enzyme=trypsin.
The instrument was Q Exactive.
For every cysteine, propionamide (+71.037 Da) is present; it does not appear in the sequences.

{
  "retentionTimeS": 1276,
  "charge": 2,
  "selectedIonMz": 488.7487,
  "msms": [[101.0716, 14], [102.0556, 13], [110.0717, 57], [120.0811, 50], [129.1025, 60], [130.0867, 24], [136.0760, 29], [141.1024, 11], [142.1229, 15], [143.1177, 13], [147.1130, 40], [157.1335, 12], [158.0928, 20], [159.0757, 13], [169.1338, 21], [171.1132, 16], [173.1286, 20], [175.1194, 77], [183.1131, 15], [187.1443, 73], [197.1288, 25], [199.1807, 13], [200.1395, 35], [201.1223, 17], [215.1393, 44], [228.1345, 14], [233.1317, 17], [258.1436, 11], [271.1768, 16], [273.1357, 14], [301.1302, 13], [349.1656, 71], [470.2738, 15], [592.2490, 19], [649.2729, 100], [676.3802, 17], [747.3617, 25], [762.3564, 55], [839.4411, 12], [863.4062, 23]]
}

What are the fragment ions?
175.1194 [y_1+]; 349.1656 [y_2+]; 592.2490 [y_5+]; 649.2729 [y_6+]; 762.3564 [y_7+]; 863.4062 [y_8+]; 215.1393 [b_2+]; 158.0928 [y_1-NH3+]; 197.1288 [b_2-H2O+]; 187.1443 [a_2+]; 143.1177 [internal IG-CO]; 171.1132 [internal IG]; 228.1345 [internal IGG]

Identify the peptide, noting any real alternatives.
ITIGGADCR, probability 99%

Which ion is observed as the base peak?
m/z 649.2729, ion y_6+, the last 6 residues (GGADCR), charge 1+.

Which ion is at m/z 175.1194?
The peak at m/z 175.1194 is assigned to y_1+, which represents the last residue (R), charge 1+.

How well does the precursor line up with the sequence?
With a calculated m/z of 488.7477, the error comes to +2.1 ppm.

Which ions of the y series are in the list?
y1, y2, y5, y6, y7 and y8.